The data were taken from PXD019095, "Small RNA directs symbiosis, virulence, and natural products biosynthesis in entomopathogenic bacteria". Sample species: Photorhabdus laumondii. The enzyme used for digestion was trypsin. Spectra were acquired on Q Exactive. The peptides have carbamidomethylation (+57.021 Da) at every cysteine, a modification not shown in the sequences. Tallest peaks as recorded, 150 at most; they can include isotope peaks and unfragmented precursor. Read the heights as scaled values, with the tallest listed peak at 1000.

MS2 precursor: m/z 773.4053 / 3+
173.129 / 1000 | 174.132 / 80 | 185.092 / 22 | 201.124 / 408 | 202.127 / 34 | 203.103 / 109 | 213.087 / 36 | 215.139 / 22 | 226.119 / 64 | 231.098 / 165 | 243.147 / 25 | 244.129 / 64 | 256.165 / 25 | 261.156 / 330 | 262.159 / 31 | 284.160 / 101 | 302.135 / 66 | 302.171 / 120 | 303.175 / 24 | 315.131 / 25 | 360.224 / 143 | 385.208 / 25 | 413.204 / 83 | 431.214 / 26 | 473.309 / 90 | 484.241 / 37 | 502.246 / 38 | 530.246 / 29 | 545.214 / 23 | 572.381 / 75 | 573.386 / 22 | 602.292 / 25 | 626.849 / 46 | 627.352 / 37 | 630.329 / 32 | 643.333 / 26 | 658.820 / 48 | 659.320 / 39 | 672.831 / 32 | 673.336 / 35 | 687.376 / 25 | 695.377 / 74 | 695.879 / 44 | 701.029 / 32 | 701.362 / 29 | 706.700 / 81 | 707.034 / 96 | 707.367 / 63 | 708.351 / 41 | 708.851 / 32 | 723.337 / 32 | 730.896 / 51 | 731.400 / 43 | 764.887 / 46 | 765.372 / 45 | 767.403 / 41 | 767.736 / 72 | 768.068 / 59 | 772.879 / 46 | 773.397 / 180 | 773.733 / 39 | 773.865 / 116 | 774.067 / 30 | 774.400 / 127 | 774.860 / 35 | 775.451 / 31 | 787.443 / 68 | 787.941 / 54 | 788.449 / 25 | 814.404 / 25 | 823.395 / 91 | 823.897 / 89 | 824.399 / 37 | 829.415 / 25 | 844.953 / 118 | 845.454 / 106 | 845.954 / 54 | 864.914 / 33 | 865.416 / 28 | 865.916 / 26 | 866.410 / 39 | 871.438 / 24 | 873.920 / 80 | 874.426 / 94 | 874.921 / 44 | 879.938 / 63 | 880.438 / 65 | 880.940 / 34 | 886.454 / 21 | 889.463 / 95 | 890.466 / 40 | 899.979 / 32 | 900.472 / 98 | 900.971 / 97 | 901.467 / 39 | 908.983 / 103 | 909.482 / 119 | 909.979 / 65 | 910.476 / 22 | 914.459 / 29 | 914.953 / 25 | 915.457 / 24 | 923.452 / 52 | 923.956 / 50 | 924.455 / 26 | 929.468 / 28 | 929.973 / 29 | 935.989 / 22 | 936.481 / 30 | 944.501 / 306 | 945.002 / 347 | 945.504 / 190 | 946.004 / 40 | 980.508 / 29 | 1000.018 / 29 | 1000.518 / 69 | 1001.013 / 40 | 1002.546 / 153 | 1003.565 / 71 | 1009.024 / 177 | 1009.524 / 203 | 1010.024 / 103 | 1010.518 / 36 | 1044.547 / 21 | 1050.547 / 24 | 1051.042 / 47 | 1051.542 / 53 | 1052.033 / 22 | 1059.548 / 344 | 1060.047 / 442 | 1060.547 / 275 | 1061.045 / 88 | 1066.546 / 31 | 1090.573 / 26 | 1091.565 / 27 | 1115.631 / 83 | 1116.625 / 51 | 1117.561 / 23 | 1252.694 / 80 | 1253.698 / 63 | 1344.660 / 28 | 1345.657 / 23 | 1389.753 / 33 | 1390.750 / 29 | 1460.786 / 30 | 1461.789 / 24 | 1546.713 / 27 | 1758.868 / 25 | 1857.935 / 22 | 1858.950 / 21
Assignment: SLTEAQDIAHHILDSDVLVNK (confidence 99%)
Monoisotopic mass: 2317.1914 Da | Precursor mass error: +1.2 ppm | Share of listed intensity explained: 83% | Bonds covered: 16 of 20 | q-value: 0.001 | Protein match: S-ribosylhomocysteine lyase (luxS, Q8KM01) | Protein positions: 135-155 | Species: Photorhabdus laumondii | Neutral mass: 2317.194 Da | Termini: one end was not made by the enzyme
Fragment assignments: 173.129: a2; 1060.047: y19 2+ isotope; 201.124: b2; 945.002: y17 2+ isotope; 1059.548: y19 2+; 261.156: y2; 944.501: y17 2+; 1060.547: y19 2+ 2nd isotope; 1009.524: y18 2+ isotope; 945.504: y17 2+ 2nd isotope; 773.397: precursor 3+; 1009.024: y18 2+; 231.098: internal TE; 1002.546: y9; 360.224: y3; 302.171: b3; 909.482: y16 2+ isotope; 844.953: y15 2+; 203.103: internal TE-CO; 845.454: y15 2+ isotope; 908.983: y16 2+; 1010.024: y18 2+ 2nd isotope; 284.160: b3-H2O; 900.472: y16-NH3 2+; 900.971: y16-NH3 2+ isotope; 707.034: y19 3+ isotope; 889.463: y8; 874.426: b16 2+ isotope; 473.309: y4; 1061.045: y19 2+ 3rd isotope; 413.204: b4-H2O; 1115.631: y10; 706.700: y19 3+; 873.920: b16 2+; 1252.694: y11; 174.132: a2 isotope; 572.381: y5; 695.377: y12 2+; 767.736: precursor-NH3 3+; 1003.565: y9 isotope; 1000.518: y18-NH3 2+; 787.443: y14 2+; 302.135: internal TEA; 909.979: y16 2+ 2nd isotope; 244.129: y2-NH3; 707.367: y19 3+ 2nd isotope; 1253.698: y11 isotope; 768.068: precursor-NH3 3+ isotope; 787.941: y14 2+ isotope; 845.954: y15 2+ 2nd isotope; 1051.542: y19-NH3 2+ isotope; 923.452: b17 2+; 730.896: y13 2+; 1116.625: y10 isotope; 923.956: b17 2+ isotope; 1051.042: y19-NH3 2+; 626.849: y11 2+; 695.879: y12 2+ isotope; 874.921: b16 2+ 2nd isotope; 731.400: y13 2+ isotope; 767.403: precursor-H2O 3+; 946.004: y17 2+ 3rd isotope; 890.466: y8 isotope; 1001.013: y18-NH3 2+ isotope; 901.467: a9; 866.410: b16-H2O 2+ 3rd isotope; 773.733: precursor 3+ isotope; 502.246: b5; 484.241: b5-H2O; 627.352: y11 2+ isotope; 213.087: internal TE-H2O; 1010.518: y18 2+ 3rd isotope; 202.127: b2 isotope; 864.914: b16-H2O 2+; 1389.753: y12; 899.979: y16-H2O 2+; 262.159: y2 isotope; 1460.786: y13; 936.481: y17-NH3 2+ isotope; 774.067: precursor 3+ 2nd isotope; 1000.018: y18-H2O 2+; 1390.750: y12 isotope; 929.468: b9; 865.416: b16-H2O 2+ isotope; 431.214: b4; 924.455: b17 2+ 2nd isotope; 865.916: b16-H2O 2+ 2nd isotope; 602.292: b11 2+; 315.131: internal AQD; 243.147: y2-H2O; 788.449: y14 2+ 2nd isotope; 303.175: b3 isotope; 1050.547: y19-H2O 2+; 1461.789: y13 isotope; 573.386: y5 isotope; 1052.033: y19-NH3 2+ 2nd isotope; 215.139: internal LT; 910.476: y16 2+ 3rd isotope; 935.989: y17-NH3 2+